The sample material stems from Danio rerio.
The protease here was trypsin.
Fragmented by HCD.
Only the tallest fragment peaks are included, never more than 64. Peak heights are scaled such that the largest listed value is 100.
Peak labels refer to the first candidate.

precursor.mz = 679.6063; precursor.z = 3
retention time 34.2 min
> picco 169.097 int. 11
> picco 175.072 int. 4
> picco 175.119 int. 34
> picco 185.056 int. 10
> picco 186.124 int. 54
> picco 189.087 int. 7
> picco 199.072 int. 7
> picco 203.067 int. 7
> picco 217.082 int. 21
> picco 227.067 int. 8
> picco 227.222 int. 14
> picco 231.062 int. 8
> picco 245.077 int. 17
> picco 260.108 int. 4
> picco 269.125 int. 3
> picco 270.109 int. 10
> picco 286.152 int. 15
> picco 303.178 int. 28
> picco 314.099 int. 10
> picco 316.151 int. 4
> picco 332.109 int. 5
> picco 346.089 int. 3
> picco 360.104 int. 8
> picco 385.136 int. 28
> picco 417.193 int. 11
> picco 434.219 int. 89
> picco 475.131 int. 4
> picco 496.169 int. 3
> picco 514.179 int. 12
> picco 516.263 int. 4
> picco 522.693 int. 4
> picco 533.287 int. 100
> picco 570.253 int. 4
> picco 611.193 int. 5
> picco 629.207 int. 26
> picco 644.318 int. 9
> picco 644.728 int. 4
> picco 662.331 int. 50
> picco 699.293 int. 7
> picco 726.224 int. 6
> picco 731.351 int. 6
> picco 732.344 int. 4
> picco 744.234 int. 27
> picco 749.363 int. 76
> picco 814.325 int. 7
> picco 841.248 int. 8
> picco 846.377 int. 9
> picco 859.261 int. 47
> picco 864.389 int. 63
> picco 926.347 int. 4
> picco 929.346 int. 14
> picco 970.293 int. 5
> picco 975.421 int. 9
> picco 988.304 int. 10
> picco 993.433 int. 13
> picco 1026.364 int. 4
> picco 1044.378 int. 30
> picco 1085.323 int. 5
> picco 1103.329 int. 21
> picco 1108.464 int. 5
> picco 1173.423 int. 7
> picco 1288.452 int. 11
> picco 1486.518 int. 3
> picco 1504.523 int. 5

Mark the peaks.
175.119: y1 | 303.178: y2 | 434.219: y3 | 533.287: y4 | 662.331: y5 | 749.363: y6 | 864.389: y7 | 993.433: y8 | 1108.464: y9 | 926.347: y16(2+) | 186.124: b2 | 570.253: b6 | 699.293: b7 | 814.325: b8 | 929.346: b9 | 1044.378: b10 | 522.693: b10(2+) | 1173.423: b11 | 1288.452: b12 | 644.728: b12(2+) | 1504.523: b14 | 286.152: y2-NH3 | 417.193: y3-NH3 | 516.263: y4-NH3 | 644.318: y5-H2O | 731.351: y6-H2O | 732.344: y6-NH3 | 846.377: y7-H2O | 975.421: y8-H2O | 169.097: b2-NH3 | 1026.364: b10-H2O | 514.179: b10-NH3(2+) | 1486.518: b14-H2O | 175.072: internal DS-CO | 185.056: internal DS-H2O | 189.087: internal SE-CO | 199.072: internal SE-H2O | 203.067: internal DS | 217.082: internal SE | 227.067: internal DE-H2O | 231.062: internal DD | 245.077: internal DE | 260.108: internal MQ | 270.109: internal PGD | 314.099: internal EDS-H2O | 316.151: internal SEV | 332.109: internal EDS | 346.089: internal DDD | 360.104: internal DDE | 385.136: internal PGDD | 475.131: internal DDED | 629.207: internal PGDDED

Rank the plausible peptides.
GKPGDDEDDDEDSEVMQR
Estimated confidence: firm

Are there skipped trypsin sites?
Missed cleavages: none.